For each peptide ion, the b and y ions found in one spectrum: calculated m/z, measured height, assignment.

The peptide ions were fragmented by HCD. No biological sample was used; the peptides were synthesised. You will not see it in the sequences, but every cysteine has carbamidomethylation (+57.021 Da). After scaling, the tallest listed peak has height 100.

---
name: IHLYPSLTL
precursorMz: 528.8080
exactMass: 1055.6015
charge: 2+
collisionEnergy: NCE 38
msms:
  132.102: 29  # y1
  233.150: 46  # y2
  251.150: 79  # b2
  364.234: 100  # b3
  463.261: 4  # b8²⁺
  527.298: 40  # b4
  530.318: 4  # y5
  624.350: 1  # b5
  693.382: 19  # y6
  711.382: 13  # b6
  806.466: 3  # y7
  824.466: 5  # b7

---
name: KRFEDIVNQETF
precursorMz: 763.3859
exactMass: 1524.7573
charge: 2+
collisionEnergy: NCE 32
msms:
  166.086: 40  # y1
  267.134: 49  # y2
  285.203: 5  # b2
  395.216: 8  # b6²⁺
  396.177: 2  # y3
  444.751: 8  # b7²⁺
  501.772: 18  # b8²⁺
  524.235: 5  # y4
  561.314: 11  # b4
  565.801: 34  # b9²⁺
  630.323: 38  # b10²⁺
  638.278: 4  # y5
  676.341: 83  # b5
  680.846: 15  # b11²⁺
  789.425: 60  # b6
  888.494: 100  # b7
  1002.537: 68  # b8
  1130.595: 21  # b9
  1259.638: 29  # b10

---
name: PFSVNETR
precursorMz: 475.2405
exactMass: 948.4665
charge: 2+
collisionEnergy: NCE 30
msms:
  175.119: 5  # y1
  245.128: 18  # b2
  276.167: 15  # y2
  332.160: 6  # b3
  405.209: 2  # y3
  519.252: 14  # y4
  618.321: 12  # y5
  705.353: 100  # y6
  852.421: 59  # y7

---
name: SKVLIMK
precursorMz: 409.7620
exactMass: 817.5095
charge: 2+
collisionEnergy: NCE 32
msms:
  147.113: 55  # y1
  216.134: 45  # b2
  278.153: 100  # y2
  315.203: 24  # b3
  366.246: 11  # y6²⁺
  391.237: 39  # y3
  428.287: 18  # b4
  504.321: 47  # y4
  541.371: 12  # b5
  603.390: 96  # y5
  672.411: 2  # b6
  731.485: 3  # y6

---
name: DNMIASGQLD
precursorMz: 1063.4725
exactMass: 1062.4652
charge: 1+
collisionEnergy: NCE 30
msms:
  134.045: 4  # y1
  230.077: 75  # b2
  247.129: 7  # y2
  361.118: 100  # b3
  375.187: 3  # y3
  432.209: 2  # y4
  474.202: 35  # b4
  519.241: 3  # y5
  545.239: 17  # b5
  590.278: 7  # y6
  632.271: 5  # b6
  689.292: 3  # b7
  703.362: 2  # y7
  817.351: 5  # b8
  930.435: 4  # b9

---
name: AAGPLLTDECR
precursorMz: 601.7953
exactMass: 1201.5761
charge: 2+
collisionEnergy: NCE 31
msms:
  143.081: 8  # b2
  175.119: 4  # y1
  200.103: 4  # b3
  297.156: 2  # b4
  335.150: 12  # y2
  410.240: 7  # b5
  464.192: 16  # y3
  502.247: 29  # y8²⁺
  523.324: 4  # b6
  530.758: 9  # y9²⁺
  579.219: 21  # y4
  680.267: 100  # y5
  793.351: 79  # y6
  906.435: 27  # y7
  1003.488: 13  # y8
  1060.509: 16  # y9

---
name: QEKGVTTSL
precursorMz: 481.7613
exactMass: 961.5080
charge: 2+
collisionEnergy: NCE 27
msms:
  132.102: 49  # y1
  219.134: 100  # y2
  258.108: 5  # b2
  320.182: 12  # y3
  372.698: 5  # b7²⁺
  416.214: 11  # b8²⁺
  421.229: 7  # y4
  443.225: 2  # b4
  542.293: 11  # b5
  643.341: 13  # b6
  705.414: 11  # y7
  744.389: 23  # b7
  831.421: 20  # b8
  834.457: 4  # y8

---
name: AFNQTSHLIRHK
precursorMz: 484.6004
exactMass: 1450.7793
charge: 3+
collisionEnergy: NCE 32
msms:
  147.113: 4  # y1
  219.113: 17  # b2
  284.172: 6  # y2
  333.156: 2  # b3
  402.254: 6  # y6²⁺
  440.273: 11  # y3
  445.770: 6  # y7²⁺
  496.293: 17  # y8²⁺
  553.357: 10  # y4
  560.323: 12  # y9²⁺
  617.344: 100  # y10²⁺
  653.344: 1  # b11²⁺
  666.441: 14  # y5
  690.878: 18  # y11²⁺
  803.500: 9  # y6
  890.532: 10  # y7
  991.580: 10  # y8

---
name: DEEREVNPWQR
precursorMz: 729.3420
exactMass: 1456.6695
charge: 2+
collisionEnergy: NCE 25
msms:
  175.119: 14  # y1
  245.077: 2  # b2
  530.221: 2  # b4
  542.786: 17  # y8²⁺
  586.310: 11  # y4
  607.307: 92  # y9²⁺
  642.286: 2  # b10²⁺
  659.263: 2  # b5
  671.829: 100  # y10²⁺
  700.353: 6  # y5
  758.332: 3  # b6
  799.421: 5  # y6
  872.374: 12  # b7
  928.464: 5  # y7
  1155.506: 3  # b9
  1283.565: 10  # b10

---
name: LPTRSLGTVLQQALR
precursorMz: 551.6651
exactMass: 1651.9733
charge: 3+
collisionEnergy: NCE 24
msms:
  175.119: 11  # y1
  211.144: 3  # b2
  244.153: 3  # y4²⁺
  288.203: 11  # y2
  308.182: 12  # y5²⁺
  334.708: 3  # b6²⁺
  359.240: 25  # y3
  363.219: 2  # b7²⁺
  364.724: 36  # y6²⁺
  413.743: 18  # b8²⁺
  414.259: 12  # y7²⁺
  463.277: 55  # b9²⁺
  464.782: 2  # y8²⁺
  468.293: 1  # b4
  487.299: 62  # y4
  519.819: 26  # b10²⁺
  555.325: 3  # b5
  583.848: 19  # b11²⁺
  615.357: 100  # y5
  647.878: 8  # b12²⁺
  668.409: 5  # b6
  683.396: 7  # b13²⁺
  721.926: 13  # y13²⁺
  725.430: 5  # b7
  728.441: 58  # y6
  739.938: 2  # b14²⁺
  770.452: 28  # y14²⁺
  826.478: 22  # b8
  925.547: 39  # b9
  985.579: 2  # y9
  1038.631: 8  # b10
  1166.689: 2  # b11

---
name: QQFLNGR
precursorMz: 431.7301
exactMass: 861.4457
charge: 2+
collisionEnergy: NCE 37
msms:
  175.119: 37  # y1
  232.140: 26  # y2
  257.124: 2  # b2
  346.183: 73  # y3
  459.267: 71  # y4
  606.336: 100  # y5
  734.394: 9  # y6